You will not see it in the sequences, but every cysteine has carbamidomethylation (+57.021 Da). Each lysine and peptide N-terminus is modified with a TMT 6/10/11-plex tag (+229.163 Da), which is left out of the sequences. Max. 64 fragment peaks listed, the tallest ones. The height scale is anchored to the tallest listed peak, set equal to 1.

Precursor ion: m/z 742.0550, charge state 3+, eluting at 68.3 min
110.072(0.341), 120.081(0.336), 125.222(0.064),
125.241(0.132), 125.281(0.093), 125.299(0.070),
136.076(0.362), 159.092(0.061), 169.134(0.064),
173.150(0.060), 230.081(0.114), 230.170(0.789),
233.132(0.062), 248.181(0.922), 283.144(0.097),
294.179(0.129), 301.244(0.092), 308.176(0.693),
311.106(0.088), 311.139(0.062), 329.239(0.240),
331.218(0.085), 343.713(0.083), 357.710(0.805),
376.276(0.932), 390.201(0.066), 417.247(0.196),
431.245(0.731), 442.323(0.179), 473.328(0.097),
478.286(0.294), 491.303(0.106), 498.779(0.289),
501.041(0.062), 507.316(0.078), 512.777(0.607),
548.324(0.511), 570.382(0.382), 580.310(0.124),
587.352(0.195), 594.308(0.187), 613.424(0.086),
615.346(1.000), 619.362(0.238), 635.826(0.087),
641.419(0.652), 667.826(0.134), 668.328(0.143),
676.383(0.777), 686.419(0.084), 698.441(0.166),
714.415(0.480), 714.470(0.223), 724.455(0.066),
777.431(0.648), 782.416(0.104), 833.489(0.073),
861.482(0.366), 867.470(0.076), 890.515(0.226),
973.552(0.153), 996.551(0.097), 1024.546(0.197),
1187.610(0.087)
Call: TFHVFYYM[Oxidation]LTGAGDK, probability 99%
PTMs: oxidation on M8
Molecular formula: C99[13C]8H156N20[15N]2O27S
Calculated mass: 2223.1440 Da
Precursor error: -0.4 ppm
Matched intensity: 70%
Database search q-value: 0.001
From protein: Myosin-9 (myh9b, A0A8C5AF07)
Position in protein: 281-295
Species: Gadus morhua
Assignments:
110.07,imm H
120.08,imm F
136.08,imm Y
230.17,tag ion
283.14,FY-CO internal
308.18,b3 2+
311.11,YM[Oxidation] internal
311.14,FY internal
331.22,b1
357.71,b4 2+
376.28,y1
431.25,b5 2+
478.29,b2
491.30,y2
512.78,b6 2+
548.32,y3
587.35,a3
594.31,b7 2+
615.35,b3
619.36,y4
667.83,b8 2+
668.33,b8 2+ isotope
676.38,y5
686.42,a4
714.42,b4
777.43,y6
833.49,a5
861.48,b5
890.52,y7
973.55,y8-CH4SO
996.55,a6
1024.55,b6
1187.61,b7

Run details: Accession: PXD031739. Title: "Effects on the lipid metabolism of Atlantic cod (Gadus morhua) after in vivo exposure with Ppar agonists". The specimen is from Gadus morhua. Experimental condition: material: liver. The enzyme used for digestion was trypsin. Instrument = Q Exactive; fragmentation = HCD.